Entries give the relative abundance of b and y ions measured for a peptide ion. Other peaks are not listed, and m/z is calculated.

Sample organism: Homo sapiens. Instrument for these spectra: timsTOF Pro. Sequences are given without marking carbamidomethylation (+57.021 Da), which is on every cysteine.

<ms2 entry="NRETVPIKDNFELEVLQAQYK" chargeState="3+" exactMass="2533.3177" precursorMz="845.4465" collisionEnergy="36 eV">
<mz_array>501.242 509.272 584.309 637.330 657.844 750.414 778.907 810.447 849.483 892.963 919.488 938.542 949.505 968.015 978.525 1013.534 1220.652 1685.849</mz_array>
<intensity_array>680 405 663 698 973 818 534 646 525 999 801 775 551 560 500 904 586 77</intensity_array>
<ann>"b4" "y4" "b10++" "y5" "b11++" "y6" "b13++" "b7" "y7" "b15++" "y15++" "b8" "b16++" "y16++" "y8" "b17++" "y10" "b14"</ann>
</ms2>

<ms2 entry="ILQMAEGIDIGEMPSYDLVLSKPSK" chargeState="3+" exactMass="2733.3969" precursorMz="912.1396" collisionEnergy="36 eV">
<mz_array>355.234 486.274 546.325 557.312 659.409 667.372 686.354 743.376 758.477 825.924 856.460 871.561 882.466 939.979 971.487 1025.032 1089.554 1125.072 1141.592 1190.592 1236.683 1254.622 1333.736</mz_array>
<intensity_array>586 333 592 191 296 549 537 136 321 524 185 382 438 148 240 271 999 906 240 395 500 617 438</intensity_array>
<ann>"b3" "b4" "y5" "b5" "y6" "y12++" "b6" "b7" "y7" "y15++" "b8" "y8" "y16++" "y17++" "b9" "y19++" "y20++" "y21++" "b11" "y22++" "y11" "y23++" "y12"</ann>
</ms2>

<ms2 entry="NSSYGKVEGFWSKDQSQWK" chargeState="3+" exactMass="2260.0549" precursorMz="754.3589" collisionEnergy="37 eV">
<mz_array>333.192 460.235 461.251 503.751 676.341 736.362 791.368 793.368 812.891 905.450 919.463 922.427 986.981 1006.495 1030.497 1074.013 1192.575</mz_array>
<intensity_array>950 611 423 652 534 548 361 389 500 208 472 395 999 347 465 694 270</intensity_array>
<ann>"y2" "y7++" "y3" "y8++" "y5" "b7" "y6" "b14++" "y13++" "y15++" "y7" "b9" "y16++" "y8" "y17++" "y18++" "y9"</ann>
</ms2>

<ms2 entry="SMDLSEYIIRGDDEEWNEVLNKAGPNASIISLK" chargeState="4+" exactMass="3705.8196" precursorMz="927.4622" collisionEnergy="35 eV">
<mz_array>334.107 447.191 534.223 604.803 660.429 713.425 762.959 884.502 942.562 1319.110 1383.140 1630.825</mz_array>
<intensity_array>633 794 910 660 660 892 999 919 633 80 80 80</intensity_array>
<ann>"b3" "b4" "b5" "b10++" "y6" "y14++" "y15++" "y17++" "y9" "b22++" "b24++" "y29++"</ann>
</ms2>

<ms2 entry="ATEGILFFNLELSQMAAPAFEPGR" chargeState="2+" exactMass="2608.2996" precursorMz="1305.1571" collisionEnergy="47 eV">
<mz_array>329.193 458.236 472.240 585.324 605.304 732.393 773.394 844.431 915.468 1046.509 1174.567 1235.631 1261.599 1348.715</mz_array>
<intensity_array>901 670 707 585 621 901 804 877 755 634 999 378 914 122</intensity_array>
<ann>"y3" "y4" "b5" "b6" "y5" "b7" "y7" "y8" "y9" "y10" "y11" "b11" "y12" "b12"</ann>
</ms2>

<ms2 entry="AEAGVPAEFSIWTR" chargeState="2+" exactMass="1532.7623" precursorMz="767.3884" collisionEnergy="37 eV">
<mz_array>272.124 329.146 428.214 462.246 525.267 575.330 662.362 725.346 809.430 938.473 1009.510 1106.563 1205.631 1262.653 1333.690</mz_array>
<intensity_array>157 563 259 129 165 160 79 101 520 337 140 999 175 140 28</intensity_array>
<ann>"b3" "b4" "b5" "y3" "b6" "y4" "y5" "b8" "y6" "y7" "y8" "y9" "y10" "y11" "y12"</ann>
</ms2>